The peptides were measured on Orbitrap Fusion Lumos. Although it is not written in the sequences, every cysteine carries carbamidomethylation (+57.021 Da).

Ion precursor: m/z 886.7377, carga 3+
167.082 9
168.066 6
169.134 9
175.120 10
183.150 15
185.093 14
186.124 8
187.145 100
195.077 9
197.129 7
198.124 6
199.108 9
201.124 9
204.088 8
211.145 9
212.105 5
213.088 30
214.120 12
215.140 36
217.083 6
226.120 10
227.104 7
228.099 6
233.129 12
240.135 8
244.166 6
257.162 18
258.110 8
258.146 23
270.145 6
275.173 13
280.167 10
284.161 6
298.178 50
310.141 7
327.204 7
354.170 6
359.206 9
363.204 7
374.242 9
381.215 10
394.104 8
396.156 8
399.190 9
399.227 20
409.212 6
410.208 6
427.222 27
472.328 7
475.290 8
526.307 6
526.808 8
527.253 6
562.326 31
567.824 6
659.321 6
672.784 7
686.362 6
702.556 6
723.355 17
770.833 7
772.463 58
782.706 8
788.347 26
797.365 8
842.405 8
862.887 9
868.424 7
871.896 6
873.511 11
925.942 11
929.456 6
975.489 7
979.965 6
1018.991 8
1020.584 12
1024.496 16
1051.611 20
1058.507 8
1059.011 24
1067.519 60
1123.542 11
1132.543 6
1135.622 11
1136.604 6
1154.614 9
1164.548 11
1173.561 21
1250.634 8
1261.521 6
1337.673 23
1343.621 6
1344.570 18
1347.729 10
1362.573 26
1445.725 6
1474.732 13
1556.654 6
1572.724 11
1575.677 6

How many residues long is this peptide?
Peptide length = 23 residues.

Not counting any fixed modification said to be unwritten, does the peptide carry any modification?
Yes, modified as follows: phosphorylation on T3.

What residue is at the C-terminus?
Lysine (K).

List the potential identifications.
TLT[Phospho]EPSVDFNHSDDFTPISTVQK - fairly confident

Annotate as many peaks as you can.
y(2)+ = 275.173; y(3)+ = 374.242; y(4)+ = 475.290; y(5)+ = 562.326; y(7)+ = 772.463; y(8)+ = 873.511; y(9)+ = 1020.584; y(10)+ = 1135.622; y(11)+ = 1250.634; y(12)+ = 1337.673; y(13)+ = 1474.732; y(15)++ = 868.424; y(16)++ = 925.942; y(17)++ = 975.489; y(18)++ = 1018.991; y(19)++ = 1067.519; b(2)+ = 215.140; b(3)+ = 396.156; y(2)-H2O+ = 257.162; y(2)-NH3+ = 258.146; y(19)-H2O++ = 1058.507; y(19)-NH3++ = 1059.011; y(20)-NH3++ = 1123.542; y(21)-H3PO4++ = 1173.561; b(2)-H2O+ = 197.129; b(3)-H3PO4+ = 298.178; b(4)-H3PO4+ = 427.222; b(14)-H3PO4++ = 770.833; a(2)+ = 187.145; internal PS-H2O = 167.082; internal PI-CO = 183.150; internal PS = 185.093; internal TP = 199.108; internal IS = 201.124; internal PI = 211.145; internal EP = 227.104; internal PSV = 284.161; internal PSVD = 399.190; internal TPIS = 399.227

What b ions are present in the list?
b2 and b3.

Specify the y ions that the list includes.
y2, y3, y4, y5, y7, y8, y9, y10, y11, y12, y13, y15, y16, y17, y18 and y19.

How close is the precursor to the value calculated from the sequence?
Error in ppm: +0.5 (calculated m/z 886.7372).